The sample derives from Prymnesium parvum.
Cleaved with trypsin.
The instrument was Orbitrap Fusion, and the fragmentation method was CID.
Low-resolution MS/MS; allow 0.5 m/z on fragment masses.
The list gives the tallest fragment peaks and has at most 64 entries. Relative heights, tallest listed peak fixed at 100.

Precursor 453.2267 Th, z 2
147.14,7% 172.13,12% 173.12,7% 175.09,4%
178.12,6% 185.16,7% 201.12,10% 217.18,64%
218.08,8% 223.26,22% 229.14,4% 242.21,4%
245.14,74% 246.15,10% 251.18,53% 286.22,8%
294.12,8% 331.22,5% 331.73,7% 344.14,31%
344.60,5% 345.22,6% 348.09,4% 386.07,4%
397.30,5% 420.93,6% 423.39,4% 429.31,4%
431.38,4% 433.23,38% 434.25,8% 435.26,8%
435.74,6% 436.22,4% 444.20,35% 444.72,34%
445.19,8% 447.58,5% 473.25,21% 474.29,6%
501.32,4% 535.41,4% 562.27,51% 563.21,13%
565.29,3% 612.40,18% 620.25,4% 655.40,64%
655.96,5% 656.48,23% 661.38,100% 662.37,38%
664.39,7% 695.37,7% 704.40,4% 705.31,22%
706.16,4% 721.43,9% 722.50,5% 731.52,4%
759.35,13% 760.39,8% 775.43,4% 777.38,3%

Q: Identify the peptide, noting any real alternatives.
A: MLVEGSNR
Chance of being right: 95%

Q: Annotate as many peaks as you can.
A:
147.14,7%[unknown] 172.13,12%[unknown] 173.12,7%[unknown] 175.09,4%[y1]
178.12,6%[unknown] 185.16,7%[unknown] 201.12,10%[unknown] 217.18,64%[a2]
218.08,8%[unknown] 223.26,22%[unknown] 229.14,4%[unknown] 242.21,4%[unknown]
245.14,74%[b2] 246.15,10%[unknown] 251.18,53%[unknown] 286.22,8%[unknown]
294.12,8%[unknown] 331.22,5%[y6(2+)] 331.73,7%[unknown] 344.14,31%[b3]
344.60,5%[unknown] 345.22,6%[unknown] 348.09,4%[unknown] 386.07,4%[unknown]
397.30,5%[unknown] 420.93,6%[unknown] 423.39,4%[unknown] 429.31,4%[unknown]
431.38,4%[unknown] 433.23,38%[y4] 434.25,8%[y4 13C] 435.26,8%[unknown]
435.74,6%[unknown] 436.22,4%[unknown] 444.20,35%[p-H2O(2+)] 444.72,34%[unknown]
445.19,8%[unknown] 447.58,5%[unknown] 473.25,21%[b4] 474.29,6%[b4 13C]
501.32,4%[unknown] 535.41,4%[unknown] 562.27,51%[y5] 563.21,13%[y5 13C]
565.29,3%[unknown] 612.40,18%[unknown] 620.25,4%[unknown] 655.40,64%[unknown]
655.96,5%[unknown] 656.48,23%[unknown] 661.38,100%[y6] 662.37,38%[y6 13C]
664.39,7%[unknown] 695.37,7%[unknown] 704.40,4%[unknown] 705.31,22%[unknown]
706.16,4%[unknown] 721.43,9%[unknown] 722.50,5%[unknown] 731.52,4%[unknown]
759.35,13%[unknown] 760.39,8%[unknown] 775.43,4%[unknown] 777.38,3%[unknown]